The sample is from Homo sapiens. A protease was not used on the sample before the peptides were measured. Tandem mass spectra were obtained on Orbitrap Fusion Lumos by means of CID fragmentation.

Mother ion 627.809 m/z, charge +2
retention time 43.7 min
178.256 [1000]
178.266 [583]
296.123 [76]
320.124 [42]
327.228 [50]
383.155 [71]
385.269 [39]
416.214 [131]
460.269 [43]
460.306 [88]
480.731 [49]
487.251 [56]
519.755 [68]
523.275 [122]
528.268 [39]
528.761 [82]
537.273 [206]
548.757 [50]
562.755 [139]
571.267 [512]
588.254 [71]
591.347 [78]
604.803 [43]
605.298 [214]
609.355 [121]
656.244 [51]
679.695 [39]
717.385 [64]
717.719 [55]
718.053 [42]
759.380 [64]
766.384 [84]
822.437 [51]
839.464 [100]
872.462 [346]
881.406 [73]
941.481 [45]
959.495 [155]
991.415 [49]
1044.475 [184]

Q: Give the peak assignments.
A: 296.123 = y2 +NY | 383.155 = y3 +S | 766.384 = y6 +RNI | 881.406 = y7 +D | 1044.475 = y8 +Y | 571.267 = y9^2+ +P | 759.380 = b6 | 872.462 = b7 +I | 959.495 = b8 +S | 537.273 = b9^2+ +N | 562.755 = y9-17^2+ | 941.481 = b8-18 | 528.268 = b9-18^2+ | 528.761 = b9-17^2+

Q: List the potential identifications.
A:
1. LPYDRNISNY - 99%

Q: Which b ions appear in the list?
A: b6, b7, b8 and b9.

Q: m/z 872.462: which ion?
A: The ion b7 gives the peak at m/z 872.462; it corresponds to the first 7 residues (LPYDRNI), charge 1+.

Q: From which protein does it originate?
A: Neurobeachin-like protein 2 (NBEAL2, Q6ZNJ1), residues 2423 to 2432; the same sequence is also encoded elsewhere (other genes: 1).